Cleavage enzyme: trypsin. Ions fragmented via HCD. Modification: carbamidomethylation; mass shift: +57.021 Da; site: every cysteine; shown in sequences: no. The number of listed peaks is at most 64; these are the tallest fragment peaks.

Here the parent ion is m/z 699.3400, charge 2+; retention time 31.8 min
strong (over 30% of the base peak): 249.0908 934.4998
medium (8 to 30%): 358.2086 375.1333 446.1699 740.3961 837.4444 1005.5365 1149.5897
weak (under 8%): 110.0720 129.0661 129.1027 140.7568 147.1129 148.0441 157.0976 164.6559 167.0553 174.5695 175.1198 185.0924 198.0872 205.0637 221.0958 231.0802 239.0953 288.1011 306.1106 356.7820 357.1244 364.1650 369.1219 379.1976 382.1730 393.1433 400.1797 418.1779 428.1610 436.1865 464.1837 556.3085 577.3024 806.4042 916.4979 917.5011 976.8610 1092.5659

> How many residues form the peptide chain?
Peptide length = 14 residues.

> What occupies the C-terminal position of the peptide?
It is lysine (K).

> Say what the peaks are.
147.1129 is y1, 358.2086 is y3, 556.3085 is y5, 740.3961 is y7, 837.4444 is y8, 934.4998 is y9, 1005.5365 is y10, 1092.5659 is y11, 1149.5897 is y12, 249.0908 is b2, 306.1106 is b3, 393.1433 is b4, 464.1837 is b5, 129.1027 is y1-18, 916.4979 is y9-18, 185.0924 is b2-64, 231.0802 is b2-18, 288.1011 is b3-18, 375.1333 is b4-18, 400.1797 is b5-64, 446.1699 is b5-18, 221.0958 is a2, 436.1865 is a5, 379.1976 is int(PPPS), 577.3024 is int(PPPSPT), 917.5011 is y9-18 iso1

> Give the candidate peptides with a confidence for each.
M(ox)TGSAPPPSPTPNK
Conf.: 99%

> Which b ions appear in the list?
b2, b3, b4 and b5.

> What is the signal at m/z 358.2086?
mz=358.2086; ion=y3; description=the last 3 residues (PNK), charge 1+

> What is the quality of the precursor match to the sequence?
That is an error of -0.2 ppm, since the calculated m/z is 699.3401.

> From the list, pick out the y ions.
y1, y3, y5, y7, y8, y9, y10, y11 and y12.